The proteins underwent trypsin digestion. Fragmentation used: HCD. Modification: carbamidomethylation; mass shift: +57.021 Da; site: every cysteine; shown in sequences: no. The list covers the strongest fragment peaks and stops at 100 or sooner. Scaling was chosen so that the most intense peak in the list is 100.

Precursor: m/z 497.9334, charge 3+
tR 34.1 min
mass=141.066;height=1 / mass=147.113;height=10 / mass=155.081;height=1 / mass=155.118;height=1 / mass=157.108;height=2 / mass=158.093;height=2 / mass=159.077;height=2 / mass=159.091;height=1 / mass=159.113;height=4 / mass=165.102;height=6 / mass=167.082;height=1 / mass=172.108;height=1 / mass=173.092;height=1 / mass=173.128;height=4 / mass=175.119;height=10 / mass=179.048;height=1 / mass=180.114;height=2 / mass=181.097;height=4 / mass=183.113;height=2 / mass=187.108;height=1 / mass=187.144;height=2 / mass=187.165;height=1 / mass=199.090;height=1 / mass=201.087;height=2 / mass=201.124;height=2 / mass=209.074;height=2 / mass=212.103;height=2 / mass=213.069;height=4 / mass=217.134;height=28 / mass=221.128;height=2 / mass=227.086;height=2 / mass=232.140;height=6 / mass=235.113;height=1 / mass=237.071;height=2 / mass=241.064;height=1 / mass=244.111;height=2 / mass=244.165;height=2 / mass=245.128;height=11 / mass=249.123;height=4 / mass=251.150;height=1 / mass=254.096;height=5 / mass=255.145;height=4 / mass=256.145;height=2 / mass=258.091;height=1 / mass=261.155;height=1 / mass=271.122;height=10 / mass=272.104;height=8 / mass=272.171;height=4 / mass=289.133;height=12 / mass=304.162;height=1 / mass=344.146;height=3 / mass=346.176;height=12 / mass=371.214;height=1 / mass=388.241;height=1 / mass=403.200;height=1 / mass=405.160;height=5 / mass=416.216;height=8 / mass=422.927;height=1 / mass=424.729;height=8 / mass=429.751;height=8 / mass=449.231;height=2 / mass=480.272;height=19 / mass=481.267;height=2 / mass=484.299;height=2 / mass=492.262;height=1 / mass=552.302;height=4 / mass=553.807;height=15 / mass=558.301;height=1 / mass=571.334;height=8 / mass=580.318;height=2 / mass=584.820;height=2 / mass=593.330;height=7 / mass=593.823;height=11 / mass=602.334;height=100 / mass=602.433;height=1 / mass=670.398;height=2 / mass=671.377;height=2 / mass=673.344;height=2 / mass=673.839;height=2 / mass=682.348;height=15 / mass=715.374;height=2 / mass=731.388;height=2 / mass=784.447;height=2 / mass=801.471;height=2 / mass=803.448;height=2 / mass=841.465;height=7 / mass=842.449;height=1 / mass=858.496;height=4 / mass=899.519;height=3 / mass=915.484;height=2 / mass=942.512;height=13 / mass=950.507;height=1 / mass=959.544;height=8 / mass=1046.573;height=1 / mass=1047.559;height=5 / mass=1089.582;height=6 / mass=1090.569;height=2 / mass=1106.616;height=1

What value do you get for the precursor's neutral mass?
1490.778 Da, from (m/z − 1.00728) × 3.

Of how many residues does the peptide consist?
13 amino acid residues.

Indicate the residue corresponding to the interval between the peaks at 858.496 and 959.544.
The spacing comes out at 101.048. That corresponds to threonine (T), residue mass 101.048.

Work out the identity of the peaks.
ion	m/z
y11++	602.334
int(PF-CO)	217.134
y9++	480.272
y10++	553.807
y12++	682.348
y9-NH3	942.512
int(PFT)	346.176
b2	289.133
y11-NH3++	593.823
int(PF)	245.128
y1	175.119
b2-H2O	271.122
y5-NH3	571.334
y9	959.544
y8++	429.751
b2-NH3	272.104
y11-H2O++	593.330
y8-NH3	841.465
y10-NH3	1089.582
y2	232.140
int(CPF)	405.160
y8	858.496
int(SI-CO)	173.128
int(FT)	249.123
int(VS-CO)	159.113
y7-NH3	784.447
y12-NH3++	673.839
y6-NH3	670.398
y4-NH3	484.299
y1-H2O	157.108
int(TG)	159.077
int(SI-H2O)	183.113
y1-NH3	158.093
int(FT-CO)	221.128
y7	801.471
int(SI)	201.124
y12-H2O++	673.344
int(VS)	187.108
int(PFTG)	403.200
y10	1106.616
prec-NH3+++	492.262
y3-NH3	371.214
int(CP)	258.091
int(TG-H2O)	141.066
y3	388.241

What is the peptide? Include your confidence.
KCPFTGNVSIRGR [99%]

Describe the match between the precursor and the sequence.
Referenced to the computed m/z of 497.9331, the error is +0.5 ppm.

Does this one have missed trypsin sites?
2 in total, after K1 and R11.

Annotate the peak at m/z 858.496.
m/z 858.496 is identified as y8, representing the last 8 residues (GNVSIRGR), charge 1+.